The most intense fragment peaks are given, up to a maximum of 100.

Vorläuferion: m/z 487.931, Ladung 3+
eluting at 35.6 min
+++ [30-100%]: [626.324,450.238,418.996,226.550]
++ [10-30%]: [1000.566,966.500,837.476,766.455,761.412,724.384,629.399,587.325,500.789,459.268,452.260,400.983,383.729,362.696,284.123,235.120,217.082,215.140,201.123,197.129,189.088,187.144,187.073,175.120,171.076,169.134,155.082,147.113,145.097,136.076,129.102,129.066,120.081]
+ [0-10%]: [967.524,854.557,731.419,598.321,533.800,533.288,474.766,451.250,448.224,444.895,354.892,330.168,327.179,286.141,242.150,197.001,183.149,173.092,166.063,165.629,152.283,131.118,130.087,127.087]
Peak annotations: 175.120 y1 +R | 459.268 y4 +NGL | 587.325 y5 +Q | 724.384 y6 +H | 362.696 y6 2+ | 837.476 y7 +I | 966.500 y8 +E | 533.288 y9 2+ +V | 626.324 y11 2+ +GE | 450.238 y12 3+ +P | 183.149 a2 | 284.123 int PGE | 286.141 int GEV
Likeliest peptide: LPGEVEIHQNGLR (0.99)
Elemental formula: C63H104N20O20; Calculated mass: 1460.7736 Da; Matched intensity: 28%; Bonds covered: 9 of 12; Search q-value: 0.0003; Observed mass: 1460.771 Da

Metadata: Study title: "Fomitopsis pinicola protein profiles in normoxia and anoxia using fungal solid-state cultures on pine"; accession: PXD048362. Biological source: Fomitopsis pinicola. Proteolysis was carried out with trypsin. MS instrument: Orbitrap Exploris 480.